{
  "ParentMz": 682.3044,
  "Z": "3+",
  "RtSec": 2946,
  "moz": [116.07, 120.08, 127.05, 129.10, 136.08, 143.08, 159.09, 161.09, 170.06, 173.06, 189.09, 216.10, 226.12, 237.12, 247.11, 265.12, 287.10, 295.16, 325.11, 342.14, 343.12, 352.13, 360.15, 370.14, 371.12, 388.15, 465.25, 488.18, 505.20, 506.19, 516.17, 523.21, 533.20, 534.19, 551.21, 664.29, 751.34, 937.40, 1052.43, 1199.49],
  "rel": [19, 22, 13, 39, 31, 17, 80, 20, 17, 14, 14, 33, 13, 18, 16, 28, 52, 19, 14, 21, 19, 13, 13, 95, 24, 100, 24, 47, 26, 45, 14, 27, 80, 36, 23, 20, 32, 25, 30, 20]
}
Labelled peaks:
- 465.25: y(5)
- 751.34: y(9)
- 937.40: y(11) +GE
- 189.09: b(2) +ST
- 129.10: y(1)-H2O
- 161.09: a(2)
- 120.08: immonium F
- 159.09: immonium W
Ranked matches:
* STWETNKFNGEGGGDGGGFK - 60%
* another sequence or form - 40%
Precursor neutral mass: 2043.891 Da

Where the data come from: The origin of the sample is Drosophila melanogaster. Digestion of the proteins employed trypsin. These are HCD spectra acquired on Q Exactive.